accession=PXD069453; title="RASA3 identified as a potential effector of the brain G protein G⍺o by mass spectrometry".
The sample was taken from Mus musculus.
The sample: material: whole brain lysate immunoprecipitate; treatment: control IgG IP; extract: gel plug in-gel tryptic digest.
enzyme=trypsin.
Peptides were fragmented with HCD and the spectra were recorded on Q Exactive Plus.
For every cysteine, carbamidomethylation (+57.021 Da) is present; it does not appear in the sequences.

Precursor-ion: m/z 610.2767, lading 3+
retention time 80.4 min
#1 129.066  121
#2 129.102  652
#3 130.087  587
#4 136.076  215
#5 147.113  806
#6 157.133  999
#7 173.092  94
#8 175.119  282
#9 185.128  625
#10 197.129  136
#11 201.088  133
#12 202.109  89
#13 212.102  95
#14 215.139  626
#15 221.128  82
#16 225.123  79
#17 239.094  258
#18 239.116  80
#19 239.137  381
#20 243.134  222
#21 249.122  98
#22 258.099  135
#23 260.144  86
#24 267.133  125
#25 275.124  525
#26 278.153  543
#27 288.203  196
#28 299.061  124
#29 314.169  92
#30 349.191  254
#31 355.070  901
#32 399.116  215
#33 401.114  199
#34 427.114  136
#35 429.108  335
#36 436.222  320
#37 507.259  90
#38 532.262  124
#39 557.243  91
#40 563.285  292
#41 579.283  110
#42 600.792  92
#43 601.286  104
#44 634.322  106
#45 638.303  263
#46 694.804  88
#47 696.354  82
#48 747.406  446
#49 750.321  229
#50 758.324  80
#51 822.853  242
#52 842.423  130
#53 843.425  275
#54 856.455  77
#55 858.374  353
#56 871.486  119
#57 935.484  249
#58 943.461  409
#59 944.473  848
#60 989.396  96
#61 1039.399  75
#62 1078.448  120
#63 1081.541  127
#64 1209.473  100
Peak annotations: 147.113 y1, 278.153 y2, 349.191 y3, 436.222 y4, 507.259 y5, 638.303 y6, 758.324 y13²⁺, 822.853 y14²⁺, 858.374 y15²⁺, 185.128 b2, 314.169 b3, 129.102 y1-H2O, 130.087 y1-NH3, 260.144 y2-H2O, 943.461 b8-H2O, 157.133 a2, 136.076 imm(Y)
Ranking:
#1 LAEQAERYDDMASAMK, probability 0.98
Modified residues: none
Chemical formula: C75H121N21O28S2
Calculated mass: 1827.8131 Da
Mass error: -2.7 ppm
Matched intensity: 41%
Bonds covered: 9 of 15
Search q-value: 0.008
Source protein: 14-3-3 protein eta (Ywhah, P68510)
Species: Mus musculus
Order not shown by the fragments: Q4-D10